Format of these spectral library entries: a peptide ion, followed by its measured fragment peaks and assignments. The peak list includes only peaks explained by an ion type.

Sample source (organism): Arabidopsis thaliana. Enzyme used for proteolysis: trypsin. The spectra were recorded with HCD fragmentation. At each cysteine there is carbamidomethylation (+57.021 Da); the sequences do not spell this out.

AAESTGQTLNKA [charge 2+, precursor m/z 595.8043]
115.086 = 66% = a2
143.081 = 100% = b2
171.076 = 11% = int. ST-H2O
173.092 = 11% = int. AE-CO
186.087 = 8% = int. GQ
189.087 = 13% = int. ST
201.087 = 18% = int. AE
201.123 = 9% = y2-NH3
218.149 = 26% = y2
228.133 = 6% = int. LN
243.145 = 25% = int. NK
269.124 = 7% = int. TGQ-H2O
270.109 = 6% = int. AES-H2O
272.124 = 16% = b3
287.136 = 16% = int. TGQ
288.119 = 5% = int. AES
315.166 = 7% = y3-NH3
329.182 = 7% = y6-NH3^2
332.193 = 38% = y3
374.168 = 6% = int. STGQ
445.275 = 13% = y4
546.326 = 26% = y5
657.357 = 7% = y6-NH3
713.398 = 6% = y7-H2O
714.377 = 12% = y7-NH3
731.404 = 41% = y7
815.418 = 7% = y8-NH3
902.464 = 11% = y9-NH3
919.482 = 43% = y9
1030.520 = 7% = y10-H2O
1048.523 = 18% = y10
Assignment confidence: 99%

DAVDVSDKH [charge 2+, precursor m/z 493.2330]
110.071 = 28% = immonium H
143.117 = 12% = int. AV-CO
156.076 = 98% = y1
159.076 = 96% = a2
169.096 = 5% = int. VS-H2O
171.113 = 4% = int. AV
187.071 = 100% = b2
187.107 = 30% = int. VS
215.102 = 39% = int. VD
244.129 = 26% = int. DK
258.144 = 8% = a3
266.161 = 7% = y2-H2O
268.130 = 4% = b3-H2O
284.171 = 26% = y2
286.140 = 14% = b3
293.152 = 5% = y5^2
302.134 = 6% = int. DVS
313.151 = 14% = int. SDK-H2O
331.161 = 21% = int. SDK
350.668 = 5% = y6^2
399.202 = 7% = y3
401.168 = 11% = b4
417.164 = 8% = int. DVSD
430.229 = 8% = int. VSDK
486.231 = 36% = y4
585.299 = 28% = y5
682.318 = 9% = y6-H2O
683.301 = 4% = y6-NH3
700.327 = 59% = y6
799.393 = 13% = y7
Assignment confidence: 99%